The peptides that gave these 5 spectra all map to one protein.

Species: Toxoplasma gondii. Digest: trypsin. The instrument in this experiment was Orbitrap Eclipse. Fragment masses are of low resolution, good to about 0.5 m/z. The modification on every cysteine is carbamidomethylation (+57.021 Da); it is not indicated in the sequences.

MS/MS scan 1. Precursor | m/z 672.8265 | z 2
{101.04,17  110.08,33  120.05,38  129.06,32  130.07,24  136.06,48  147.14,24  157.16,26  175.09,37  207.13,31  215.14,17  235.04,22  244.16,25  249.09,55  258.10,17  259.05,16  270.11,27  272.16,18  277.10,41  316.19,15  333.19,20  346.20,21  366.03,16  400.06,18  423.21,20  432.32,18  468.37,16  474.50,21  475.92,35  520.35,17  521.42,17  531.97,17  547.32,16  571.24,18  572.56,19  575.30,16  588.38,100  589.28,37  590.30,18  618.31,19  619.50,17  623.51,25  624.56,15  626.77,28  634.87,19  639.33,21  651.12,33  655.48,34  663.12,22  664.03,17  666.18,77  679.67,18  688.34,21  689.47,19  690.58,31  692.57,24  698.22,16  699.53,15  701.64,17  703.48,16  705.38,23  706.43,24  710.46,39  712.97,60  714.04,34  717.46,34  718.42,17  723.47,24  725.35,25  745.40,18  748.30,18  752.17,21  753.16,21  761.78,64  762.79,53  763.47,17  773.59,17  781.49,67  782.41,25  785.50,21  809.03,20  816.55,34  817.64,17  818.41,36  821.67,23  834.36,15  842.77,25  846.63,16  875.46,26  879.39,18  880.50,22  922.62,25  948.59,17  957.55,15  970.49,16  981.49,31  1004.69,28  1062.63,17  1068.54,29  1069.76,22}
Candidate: FESTVASSITM(ox)R, almost certain, 99%
Marked peaks: 781.49 y(7); 249.09 a(2); 277.10 b(2); 710.46 y(6); 175.09 y(1); 981.49 y(9); 1068.54 y(10); 782.41 y(7) iso1; 880.50 y(8); 346.20 b(3)-18; 423.21 y(3)

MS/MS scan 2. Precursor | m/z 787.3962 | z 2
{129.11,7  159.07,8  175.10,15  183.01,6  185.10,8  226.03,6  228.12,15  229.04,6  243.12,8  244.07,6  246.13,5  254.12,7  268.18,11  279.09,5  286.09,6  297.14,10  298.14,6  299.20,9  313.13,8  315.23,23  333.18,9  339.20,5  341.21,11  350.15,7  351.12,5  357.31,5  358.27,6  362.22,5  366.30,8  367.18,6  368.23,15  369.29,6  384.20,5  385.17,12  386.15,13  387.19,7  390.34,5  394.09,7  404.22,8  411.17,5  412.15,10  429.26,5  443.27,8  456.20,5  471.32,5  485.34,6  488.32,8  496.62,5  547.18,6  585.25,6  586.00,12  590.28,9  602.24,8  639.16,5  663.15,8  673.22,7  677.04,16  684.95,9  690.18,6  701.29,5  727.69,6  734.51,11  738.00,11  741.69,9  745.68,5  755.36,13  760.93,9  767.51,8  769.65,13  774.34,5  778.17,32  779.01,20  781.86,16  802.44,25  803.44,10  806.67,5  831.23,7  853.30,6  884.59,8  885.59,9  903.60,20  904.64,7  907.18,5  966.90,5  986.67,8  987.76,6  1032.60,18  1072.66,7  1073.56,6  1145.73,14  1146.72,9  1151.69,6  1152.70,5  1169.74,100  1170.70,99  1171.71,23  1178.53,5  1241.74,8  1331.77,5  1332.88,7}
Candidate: QNSVLETPDVSQTR, almost certain, 99%
Marked peaks: 778.17 precursor-18^2+; 802.44 y(7); 903.60 y(8); 1032.60 y(9); 175.10 y(1); 1145.73 y(10); 755.36 b(7)-17; 412.15 b(4)-17; 803.44 y(7) iso1; 590.28 y(5); 1146.72 y(10) iso1; 885.59 y(8)-18; 243.12 b(2); 313.13 b(3)-17; 404.22 y(3); 904.64 y(8) iso1; 1331.77 y(12); 429.26 b(4)

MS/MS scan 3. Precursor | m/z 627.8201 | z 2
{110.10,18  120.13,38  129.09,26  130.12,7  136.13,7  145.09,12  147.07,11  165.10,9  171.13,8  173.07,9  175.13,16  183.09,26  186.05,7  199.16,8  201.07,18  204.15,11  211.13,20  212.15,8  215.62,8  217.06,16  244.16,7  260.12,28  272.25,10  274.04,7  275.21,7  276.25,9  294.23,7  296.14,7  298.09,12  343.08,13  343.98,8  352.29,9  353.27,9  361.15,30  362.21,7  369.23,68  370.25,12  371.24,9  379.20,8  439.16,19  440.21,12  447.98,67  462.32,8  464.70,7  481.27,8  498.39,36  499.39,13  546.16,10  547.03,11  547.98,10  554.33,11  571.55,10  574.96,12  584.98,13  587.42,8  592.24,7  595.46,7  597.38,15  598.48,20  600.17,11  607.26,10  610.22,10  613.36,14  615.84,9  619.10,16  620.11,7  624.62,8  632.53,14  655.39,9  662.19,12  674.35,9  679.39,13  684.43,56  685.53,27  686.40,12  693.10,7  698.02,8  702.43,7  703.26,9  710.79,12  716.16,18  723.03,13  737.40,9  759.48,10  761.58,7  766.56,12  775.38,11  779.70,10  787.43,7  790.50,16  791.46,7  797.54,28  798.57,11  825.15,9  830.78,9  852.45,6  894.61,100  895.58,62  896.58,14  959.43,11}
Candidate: SGDTPLSVEPPR, almost certain, 99%
Marked peaks: 894.61 y(8); 369.23 y(3); 447.98 y(8)^2+; 895.58 y(8) iso1; 684.43 y(6); 498.39 y(4); 361.15 b(4); 260.12 b(3); 797.54 y(7); 685.53 y(6) iso1; 175.13 y(1); 619.10 precursor-18^2+; 597.38 y(5); 499.39 y(4) iso1; 370.25 y(3) iso1; 145.09 b(2); 798.57 y(7) iso1; 272.25 y(2); 481.27 y(4)-17; 362.21 b(4) iso1

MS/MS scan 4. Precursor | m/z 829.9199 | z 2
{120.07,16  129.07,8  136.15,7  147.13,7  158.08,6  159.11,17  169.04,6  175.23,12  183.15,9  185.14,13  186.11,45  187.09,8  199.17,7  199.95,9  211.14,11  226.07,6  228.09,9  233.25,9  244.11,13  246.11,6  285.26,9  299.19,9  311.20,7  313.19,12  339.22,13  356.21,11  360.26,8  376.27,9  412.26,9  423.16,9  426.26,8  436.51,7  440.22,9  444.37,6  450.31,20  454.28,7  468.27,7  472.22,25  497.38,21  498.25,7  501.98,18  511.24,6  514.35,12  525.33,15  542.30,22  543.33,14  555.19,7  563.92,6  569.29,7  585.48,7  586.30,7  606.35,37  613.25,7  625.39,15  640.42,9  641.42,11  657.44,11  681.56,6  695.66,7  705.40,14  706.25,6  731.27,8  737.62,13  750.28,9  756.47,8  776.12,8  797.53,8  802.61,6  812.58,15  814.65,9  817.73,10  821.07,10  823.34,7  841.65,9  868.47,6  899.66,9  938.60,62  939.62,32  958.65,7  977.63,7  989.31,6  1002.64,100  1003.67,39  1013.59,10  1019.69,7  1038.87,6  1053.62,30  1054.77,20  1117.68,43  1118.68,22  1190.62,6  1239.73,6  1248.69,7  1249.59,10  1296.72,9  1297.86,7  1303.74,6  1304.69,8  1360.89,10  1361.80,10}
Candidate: ANLGWDPSLVGVGM(ox)AR, almost certain, 99%
Marked peaks: 1002.64 y(10); 186.11 b(2); 1117.68 y(11); 1003.67 y(10) iso1; 606.35 y(6); 1053.62 b(10); 1118.68 y(11) iso1; 542.30 b(5); 1054.77 b(10) iso1; 450.31 y(4); 501.98 y(10)^2+; 159.11 imm(W); 525.33 b(5)-17; 705.40 y(7); 339.22 b(4)-17; 737.62 y(14)^2+; 514.35 a(5); 175.23 y(1); 657.44 b(6); 356.21 b(4); 1249.59 b(13)-17; 821.07 precursor-18^2+; 640.42 b(6)-17; 299.19 b(3); 376.27 y(3)-17; 1248.69 b(13)-18; 823.34 b(8)-18; 706.25 y(7) iso1; 246.11 y(2); 169.04 b(2)-17; 1303.74 y(12)

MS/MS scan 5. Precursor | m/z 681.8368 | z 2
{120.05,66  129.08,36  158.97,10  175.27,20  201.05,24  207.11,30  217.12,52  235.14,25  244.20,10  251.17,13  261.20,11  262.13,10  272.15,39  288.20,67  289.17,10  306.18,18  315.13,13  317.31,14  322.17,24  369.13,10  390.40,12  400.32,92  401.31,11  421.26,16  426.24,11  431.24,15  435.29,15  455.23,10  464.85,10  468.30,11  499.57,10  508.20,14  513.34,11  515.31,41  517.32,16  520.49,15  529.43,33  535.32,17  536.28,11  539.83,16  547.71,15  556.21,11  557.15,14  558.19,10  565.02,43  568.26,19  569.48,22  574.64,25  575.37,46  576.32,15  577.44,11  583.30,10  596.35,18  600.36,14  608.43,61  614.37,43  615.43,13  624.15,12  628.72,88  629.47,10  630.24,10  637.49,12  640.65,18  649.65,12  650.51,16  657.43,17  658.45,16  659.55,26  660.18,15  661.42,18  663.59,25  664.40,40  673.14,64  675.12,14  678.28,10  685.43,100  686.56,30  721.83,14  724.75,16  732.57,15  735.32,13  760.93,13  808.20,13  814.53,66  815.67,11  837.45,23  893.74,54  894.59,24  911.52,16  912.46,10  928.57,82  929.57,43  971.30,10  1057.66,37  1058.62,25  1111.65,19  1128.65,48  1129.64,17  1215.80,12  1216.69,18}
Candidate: FSAENEAVDKPR, almost certain, 99%
Marked peaks: 685.43 y(6); 400.32 y(3); 928.57 y(8); 288.20 b(3)-18; 814.53 y(7); 673.14 precursor-18^2+; 608.43 y(11)^2+; 217.12 b(2)-18; 1128.65 y(10); 929.57 y(8) iso1; 614.37 y(5); 565.02 y(10)^2+; 515.31 y(4); 272.15 y(2); 1057.66 y(9); 529.43 y(9)^2+; 686.56 y(6) iso1; 207.11 a(2); 235.14 b(2); 1058.62 y(9) iso1; 175.27 y(1); 306.18 b(3); 596.35 y(5)-18; 1129.64 y(10) iso1; 911.52 y(8)-17; 435.29 b(4); 615.43 y(5) iso1; 815.67 y(7) iso1; 401.31 y(3) iso1; 678.28 b(6); 912.46 y(8)-17 iso1; 464.85 y(8)^2+

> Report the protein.
Transmembrane protein (TGME49_233220, S8F2E2).

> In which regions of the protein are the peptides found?
FSAENEAVDKPR (286-297), FESTVASSITMR (713-724), ANLGWDPSLVGVGMAR (948-963), SGDTPLSVEPPR (1311-1322), QNSVLETPDVSQTR (1341-1354).

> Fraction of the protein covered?
Together they cover 66 out of 1476 residues (4%).